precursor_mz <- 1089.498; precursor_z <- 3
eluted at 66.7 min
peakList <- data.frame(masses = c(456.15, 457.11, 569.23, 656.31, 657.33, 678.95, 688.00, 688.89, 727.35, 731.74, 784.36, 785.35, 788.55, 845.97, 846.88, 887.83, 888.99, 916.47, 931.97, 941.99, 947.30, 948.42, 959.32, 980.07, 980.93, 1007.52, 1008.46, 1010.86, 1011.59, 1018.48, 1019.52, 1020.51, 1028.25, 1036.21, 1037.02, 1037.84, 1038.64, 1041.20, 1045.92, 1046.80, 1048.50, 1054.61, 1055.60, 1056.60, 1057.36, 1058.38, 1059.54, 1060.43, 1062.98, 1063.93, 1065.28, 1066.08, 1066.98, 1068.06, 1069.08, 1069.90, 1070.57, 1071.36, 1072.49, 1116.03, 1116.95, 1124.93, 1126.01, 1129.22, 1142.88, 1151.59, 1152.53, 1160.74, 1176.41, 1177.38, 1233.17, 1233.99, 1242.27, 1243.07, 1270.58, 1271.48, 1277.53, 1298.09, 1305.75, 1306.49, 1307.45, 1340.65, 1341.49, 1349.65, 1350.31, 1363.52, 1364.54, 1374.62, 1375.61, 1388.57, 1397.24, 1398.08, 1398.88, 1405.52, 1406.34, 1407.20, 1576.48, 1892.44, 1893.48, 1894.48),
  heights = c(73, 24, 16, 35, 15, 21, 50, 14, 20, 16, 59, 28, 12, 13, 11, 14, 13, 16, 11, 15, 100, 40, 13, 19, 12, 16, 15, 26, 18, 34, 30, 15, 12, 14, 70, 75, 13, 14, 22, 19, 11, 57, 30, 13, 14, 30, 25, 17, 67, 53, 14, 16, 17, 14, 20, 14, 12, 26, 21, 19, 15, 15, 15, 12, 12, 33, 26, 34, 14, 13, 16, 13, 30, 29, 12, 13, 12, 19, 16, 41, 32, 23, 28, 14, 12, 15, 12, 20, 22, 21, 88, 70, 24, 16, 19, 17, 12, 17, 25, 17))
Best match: LC[Carbamidomethyl]DSEAH[Carbamidomethyl]VC[Carbamidomethyl]FEGLDSDPTGTAYGASIPLAR [0.20]; else [Carbamidomethyl]-LC[Carbamidomethyl]DSEAHVC[Carbamidomethyl]FEGLDSDPTGTAYGASIPLAR [0.15]; else LC[Carbamidomethyl]DSEAHVC[Carbamidomethyl]FE[Carbamidomethyl]GLDSDPTGTAYGASIPLAR [0.10]; else LC[Carbamidomethyl]D[Carbamidomethyl]SEAHVC[Carbamidomethyl]FEGLDSDPTGTAYGASIPLAR [0.10]
Too few site-determining ions to place the modification firmly.
Neutral mass: 3265.472 Da
Explained peaks (first sequence): 947.30 [y9 or b16^2], 1397.24 [b26-18^2], 456.15 [y4], 1037.02 [b18-18^2], 784.36 [y8], 688.00 [y14^2], 1306.49 [b24^2], 656.31 [y6], 1018.48 [y10], 1160.74 [b21^2], 1151.59 [b21-18^2], 785.35 [y8+i], 457.11 [y4+i], 1340.65 [b25-18^2], 1045.92 [b18^2], 1374.62 [y14], 727.35 [y7], 1116.03 [b20-18^2], 1406.34 [b26^2], 1405.52 [b11], 731.74 [b12^2], 569.23 [y5], 1124.93 [b20^2], 657.33 [y6+i], 1176.41 [y12], 1349.65 [b25^2], 1177.38 [y12+i], 845.97 [b14^2], 1270.58 [b23^2], 1277.53 [y13]

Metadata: Proteolysis was carried out with trypsin. The spectra were recorded with CID fragmentation. Low-resolution MS/MS; allow 0.5 m/z on fragment masses.